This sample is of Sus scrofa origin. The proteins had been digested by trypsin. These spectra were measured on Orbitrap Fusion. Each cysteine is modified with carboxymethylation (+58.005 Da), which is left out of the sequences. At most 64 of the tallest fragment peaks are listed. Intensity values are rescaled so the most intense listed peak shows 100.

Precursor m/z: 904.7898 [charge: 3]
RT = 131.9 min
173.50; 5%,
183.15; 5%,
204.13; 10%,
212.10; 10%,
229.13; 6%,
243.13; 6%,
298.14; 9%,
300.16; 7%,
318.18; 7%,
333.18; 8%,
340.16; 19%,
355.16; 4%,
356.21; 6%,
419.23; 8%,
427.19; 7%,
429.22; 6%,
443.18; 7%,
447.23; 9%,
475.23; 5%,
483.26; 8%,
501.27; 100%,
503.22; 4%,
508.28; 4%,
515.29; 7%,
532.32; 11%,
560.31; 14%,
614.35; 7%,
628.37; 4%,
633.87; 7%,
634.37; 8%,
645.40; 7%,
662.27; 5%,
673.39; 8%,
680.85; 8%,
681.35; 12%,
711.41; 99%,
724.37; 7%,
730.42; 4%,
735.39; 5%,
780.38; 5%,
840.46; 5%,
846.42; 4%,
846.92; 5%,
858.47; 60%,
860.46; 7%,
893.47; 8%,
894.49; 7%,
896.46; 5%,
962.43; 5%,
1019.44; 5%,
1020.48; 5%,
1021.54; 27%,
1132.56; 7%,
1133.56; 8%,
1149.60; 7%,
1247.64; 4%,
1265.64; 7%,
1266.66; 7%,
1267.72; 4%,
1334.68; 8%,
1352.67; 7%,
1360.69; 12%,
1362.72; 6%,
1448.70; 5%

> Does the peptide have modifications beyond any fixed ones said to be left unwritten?
Yes (deamidation on N11).

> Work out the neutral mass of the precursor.
First m/z − 1.00728, then × 3: 2711.348 Da.

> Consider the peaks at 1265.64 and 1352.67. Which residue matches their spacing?
For a gap of 87.03, the match is serine (S), with residue mass 87.03.

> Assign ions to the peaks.
y2 = 204.13, y3 = 333.18, y5 = 501.27, y6 = 614.35, y7 = 711.41, y7^2+ = 356.21, y8 = 858.47, y9 = 1021.54, y10 = 1149.60, y12 = 1360.69, y12^2+ = 680.85, y13^2+ = 724.37, b2 = 243.13, b3 = 300.16, b4 = 447.23, b5 = 560.31, b6 = 673.39, b7 = 730.42, b8 = 893.47, b12 = 1265.64, b13 = 1352.67, y5-18 = 483.26, y8-18 = 840.46, y10-17 = 1132.56, b4-18 = 429.22, b12-18 = 1247.64, b13-18 = 1334.68, a4 = 419.23, a5 = 532.32, a6 = 645.40, PN internal = 212.10, PAE internal = 298.14, GFL internal = 318.18, PNQ internal = 340.16, PAEG internal = 355.16, SPNQ internal = 427.19, PLPAE internal = 508.28, y12^2+ iso1 = 681.35, y10-17 iso1 = 1133.56

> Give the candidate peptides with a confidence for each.
LEGFLLGYGSN[Deamidated]LSPNQYFPLPAEGK (good)

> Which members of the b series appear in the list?
b2, b3, b4, b5, b6, b7, b8, b12 and b13.

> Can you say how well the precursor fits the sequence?
The theoretical m/z is 904.7900, which gives an error of -0.3 ppm.